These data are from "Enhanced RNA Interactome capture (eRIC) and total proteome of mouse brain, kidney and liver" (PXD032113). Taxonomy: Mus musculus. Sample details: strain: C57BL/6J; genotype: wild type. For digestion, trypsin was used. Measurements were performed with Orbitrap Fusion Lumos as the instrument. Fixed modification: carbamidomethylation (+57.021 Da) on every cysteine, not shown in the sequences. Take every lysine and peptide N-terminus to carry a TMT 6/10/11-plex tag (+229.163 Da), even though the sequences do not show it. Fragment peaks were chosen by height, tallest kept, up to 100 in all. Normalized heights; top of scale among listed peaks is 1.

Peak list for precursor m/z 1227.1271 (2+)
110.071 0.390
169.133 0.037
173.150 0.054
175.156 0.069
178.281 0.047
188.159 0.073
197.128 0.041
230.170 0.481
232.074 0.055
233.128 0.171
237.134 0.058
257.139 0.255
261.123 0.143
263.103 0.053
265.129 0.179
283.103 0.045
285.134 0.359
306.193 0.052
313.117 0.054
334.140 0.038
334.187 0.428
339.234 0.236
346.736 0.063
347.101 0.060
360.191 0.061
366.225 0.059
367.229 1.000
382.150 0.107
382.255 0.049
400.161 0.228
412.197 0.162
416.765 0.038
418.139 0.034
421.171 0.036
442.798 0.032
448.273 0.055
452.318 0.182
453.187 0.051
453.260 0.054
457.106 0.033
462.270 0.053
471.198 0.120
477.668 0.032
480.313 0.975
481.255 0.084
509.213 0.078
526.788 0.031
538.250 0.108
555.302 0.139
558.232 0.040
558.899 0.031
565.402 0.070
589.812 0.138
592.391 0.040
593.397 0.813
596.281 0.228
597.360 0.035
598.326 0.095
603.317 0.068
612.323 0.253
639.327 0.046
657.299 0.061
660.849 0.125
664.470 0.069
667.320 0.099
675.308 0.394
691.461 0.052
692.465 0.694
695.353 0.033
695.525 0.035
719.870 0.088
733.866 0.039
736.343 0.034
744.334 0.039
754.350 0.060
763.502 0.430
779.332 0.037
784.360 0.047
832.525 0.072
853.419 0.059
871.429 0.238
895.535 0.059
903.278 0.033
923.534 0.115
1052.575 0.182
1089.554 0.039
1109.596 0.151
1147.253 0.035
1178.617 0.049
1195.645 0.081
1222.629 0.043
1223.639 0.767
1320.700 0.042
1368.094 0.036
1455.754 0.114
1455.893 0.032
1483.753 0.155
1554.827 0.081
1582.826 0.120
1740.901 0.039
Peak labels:
m/z 538.250: y5
m/z 675.308: y6
m/z 871.429: y8
m/z 367.229: b1
m/z 480.313: b2
m/z 593.397: b3
m/z 692.465: b4
m/z 763.502: b5
m/z 923.534: b6
m/z 1052.575: b7
m/z 1109.596: b8
m/z 1223.639: b9
m/z 1320.700: b10
m/z 660.849: b10 2+
m/z 1483.753: b11
m/z 1582.826: b12
m/z 1089.554: b17 2+
m/z 657.299: y6-H2O
m/z 853.419: y8-H2O
m/z 733.866: b11-NH3 2+
m/z 339.234: a1
m/z 452.318: a2
m/z 565.402: a3
m/z 664.470: a4
m/z 895.535: a6
m/z 1195.645: a9
m/z 1455.754: a11
m/z 1554.827: a12
m/z 169.133: internal VP-CO
m/z 197.128: internal VP
m/z 232.074: internal AC
m/z 233.128: internal PY-CO
m/z 237.134: internal VH
m/z 257.139: internal HF-CO
m/z 261.123: internal PY
m/z 263.103: internal FD
m/z 285.134: internal HF
m/z 334.140: internal FDA
m/z 334.187: internal PVH
m/z 347.101: internal CEG
m/z 360.191: internal PYV
m/z 400.161: internal HFD
m/z 418.139: internal ACEG
m/z 421.171: internal FDAS
m/z 471.198: internal HFDA
m/z 481.255: internal PVHF
m/z 596.281: internal PVHFD
m/z 667.320: internal PVHFDA
m/z 110.071: immonium H
m/z 230.170: tag ion
Call: HIIVACEGNPYVPVHFDASV
Estimated probability: 0.99
Not ruled out: none
Cleavages seen: 15 of 19
From protein: Ribonuclease pancreatic (RNASE1, P61823)
Organism: Bos taurus